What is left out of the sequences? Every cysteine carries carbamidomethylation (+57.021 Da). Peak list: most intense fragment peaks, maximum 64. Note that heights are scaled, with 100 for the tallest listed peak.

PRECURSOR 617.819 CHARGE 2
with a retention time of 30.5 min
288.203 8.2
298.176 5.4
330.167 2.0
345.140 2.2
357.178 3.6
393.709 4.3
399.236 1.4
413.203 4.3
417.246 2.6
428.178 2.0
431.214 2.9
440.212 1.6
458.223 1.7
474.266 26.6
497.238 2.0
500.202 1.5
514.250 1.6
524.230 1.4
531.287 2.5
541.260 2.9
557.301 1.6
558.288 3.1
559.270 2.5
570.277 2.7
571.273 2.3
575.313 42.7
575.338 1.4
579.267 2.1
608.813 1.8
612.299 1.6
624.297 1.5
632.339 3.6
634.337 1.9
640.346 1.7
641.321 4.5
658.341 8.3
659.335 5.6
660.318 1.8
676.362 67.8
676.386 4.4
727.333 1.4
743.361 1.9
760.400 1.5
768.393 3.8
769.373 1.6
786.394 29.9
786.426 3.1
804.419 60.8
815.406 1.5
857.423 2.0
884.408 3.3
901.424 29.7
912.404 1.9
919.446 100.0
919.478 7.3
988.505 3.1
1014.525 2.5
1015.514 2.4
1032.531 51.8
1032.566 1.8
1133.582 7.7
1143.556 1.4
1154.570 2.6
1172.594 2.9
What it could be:
  TTLDQTTGELR, 0.99
Chemical formula: C50H87N15O21
Cleavages seen: 9 of 10
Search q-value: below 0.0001
Precursor neutral mass: 1233.623 Da
Residues the ladder does not order: L10-R11
Fragment ions:
* 288.20 = y2 +LR
* 417.25 = y3 +E
* 474.27 = y4 +G
* 575.31 = y5 +T
* 676.36 = y6 +T
* 804.42 = y7 +Q
* 919.45 = y8 +D
* 1032.53 = y9 +L
* 1133.58 = y10 +T
* 431.21 = b4
* 559.27 = b5 +Q
* 660.32 = b6 +T
* 399.24 = y3-H2O
* 557.30 = y5-H2O
* 558.29 = y5-NH3
* 659.34 = y6-NH3
* 393.71 = y7-H2O^2
* 1014.53 = y9-H2O
* 298.18 = b3-H2O
* 413.20 = b4-H2O
* 541.26 = b5-H2O
* 743.36 = b7-H2O
* 608.81 = precursor-H2O^2
* 330.17 = internal TLD
* 345.14 = internal DQT
* 357.18 = internal LDQ
* 458.22 = internal TLDQ

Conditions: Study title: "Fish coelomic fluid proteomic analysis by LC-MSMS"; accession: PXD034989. For digestion, trypsin was used. Acquisition was done on timsTOF Pro.